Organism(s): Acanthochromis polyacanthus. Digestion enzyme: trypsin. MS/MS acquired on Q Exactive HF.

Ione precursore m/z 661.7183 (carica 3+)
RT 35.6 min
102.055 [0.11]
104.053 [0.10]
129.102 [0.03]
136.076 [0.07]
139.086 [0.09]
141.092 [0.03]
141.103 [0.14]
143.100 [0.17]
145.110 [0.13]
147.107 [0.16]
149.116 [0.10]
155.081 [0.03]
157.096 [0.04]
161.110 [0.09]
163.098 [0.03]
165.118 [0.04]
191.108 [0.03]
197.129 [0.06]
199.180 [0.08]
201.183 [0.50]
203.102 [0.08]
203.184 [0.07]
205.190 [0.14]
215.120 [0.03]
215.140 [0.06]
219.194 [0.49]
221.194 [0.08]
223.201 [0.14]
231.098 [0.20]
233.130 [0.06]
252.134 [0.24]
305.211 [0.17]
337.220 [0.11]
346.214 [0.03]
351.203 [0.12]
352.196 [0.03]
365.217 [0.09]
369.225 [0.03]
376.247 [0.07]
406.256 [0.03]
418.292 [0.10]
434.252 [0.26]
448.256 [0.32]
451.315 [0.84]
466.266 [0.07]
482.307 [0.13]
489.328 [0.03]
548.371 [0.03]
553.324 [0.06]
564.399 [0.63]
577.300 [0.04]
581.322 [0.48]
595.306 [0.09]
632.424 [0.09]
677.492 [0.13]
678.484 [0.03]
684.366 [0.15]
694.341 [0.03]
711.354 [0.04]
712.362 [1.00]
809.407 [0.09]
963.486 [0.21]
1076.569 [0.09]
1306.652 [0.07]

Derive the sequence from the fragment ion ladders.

A precursor at m/z 661.7183 with charge 3+ means a neutral mass of 1982.133 Da.

y series, C-terminal end first, starting from the mass of water plus a proton (19.018):
y1 451.315: +432.297 = K(+304.21)
y2 564.399: +113.084 = L/I
y3 677.492: +113.093 = L/I
Going from the last y ion to the whole peptide (MH+): 1305.65 = a gap, left open

Take a proton (1.007) as the start and read the b series from the N-terminus:
b1 434.252: +433.245 = E with the terminal +304.21
b2 581.322: +147.070 = F
b3 712.362: +131.040 = M
b4 809.407: +97.045 = P
b6 963.486: +154.079 = a gap that fits G + P (order open)
b7 1076.569: +113.083 = L/I
b9 1306.652: +230.083 = a gap that fits E + T (order open)
What remains between the final b ion and the whole peptide (MH+, less water)? 658.48 = a gap, left open

These singly charged ions give only part of the sequence: (itraq8)-EFMP<154.079>L<230.083>LLK(itraq8). I and L are not distinguished.

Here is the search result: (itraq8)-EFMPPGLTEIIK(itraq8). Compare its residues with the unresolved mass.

The gap of 154.079 is PG, calculated 154.074.
The gap of 230.083 is TE, calculated 230.090.
The peptide's calculated mass is 1982.137 Da.

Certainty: 99%
Fragment annotation: 451.315 = y1, 564.399 = y2, 677.492 = y3, 434.252 = b1, 581.322 = b2, 712.362 = b3, 809.407 = b4, 963.486 = b6, 1076.569 = b7, 1306.652 = b9, 694.341 = b3-H2O, 406.256 = a1, 553.324 = a2, 684.366 = a3, 155.081 = int PG, 197.129 = int LT-H2O, 203.102 = int TE-CO, 215.140 = int LT, 231.098 = int TE, 252.134 = int PPG, 365.217 = int PPGL, 466.266 = int PPGLT, 595.306 = int PPGLTE, 102.055 = imm E, 104.053 = imm M, 305.211 = intact tag